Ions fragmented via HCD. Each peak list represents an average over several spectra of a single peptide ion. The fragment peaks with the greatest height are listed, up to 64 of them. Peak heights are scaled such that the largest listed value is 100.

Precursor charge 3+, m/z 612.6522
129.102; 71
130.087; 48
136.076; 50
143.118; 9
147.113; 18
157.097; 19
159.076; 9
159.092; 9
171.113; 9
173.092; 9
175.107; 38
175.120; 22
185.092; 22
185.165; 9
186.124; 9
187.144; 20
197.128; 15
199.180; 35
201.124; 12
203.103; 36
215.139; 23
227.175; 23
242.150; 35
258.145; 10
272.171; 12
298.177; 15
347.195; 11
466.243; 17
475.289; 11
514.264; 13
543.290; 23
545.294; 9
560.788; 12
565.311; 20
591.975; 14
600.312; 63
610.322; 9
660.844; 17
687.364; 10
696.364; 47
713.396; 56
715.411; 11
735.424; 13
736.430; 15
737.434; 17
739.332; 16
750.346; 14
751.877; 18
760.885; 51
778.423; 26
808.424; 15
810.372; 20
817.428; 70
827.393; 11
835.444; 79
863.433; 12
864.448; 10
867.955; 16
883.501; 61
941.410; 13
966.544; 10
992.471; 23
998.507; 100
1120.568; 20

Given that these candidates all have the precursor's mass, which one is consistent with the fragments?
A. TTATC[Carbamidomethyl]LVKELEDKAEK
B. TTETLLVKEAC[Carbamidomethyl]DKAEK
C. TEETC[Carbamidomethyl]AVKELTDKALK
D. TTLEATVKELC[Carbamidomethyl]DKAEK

Selected: D, TTLEATVKELC[Carbamidomethyl]DKAEK.

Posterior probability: 0.99
Assigned peaks: y1-H2O = 129.10, y1-NH3 = 130.09, y1 = 147.11, a2 = 175.11, b2-H2O = 185.09, b2 = 203.10, y2-H2O = 258.15, b3-H2O = 298.18, y3 = 347.20, y4 = 475.29, y14+++ = 545.29, y9++ = 560.79, y10++ = 610.32, y11++ = 660.84, y12-H2O++ = 687.36, y12++ = 696.36, y6 = 750.35, y13-H2O++ = 751.88, y13++ = 760.89, y14-H2O++ = 808.42, y14++ = 817.43, y7 = 863.43, y7 isotope = 864.45, y15++ = 867.96, y8 = 992.47, y9 = 1120.57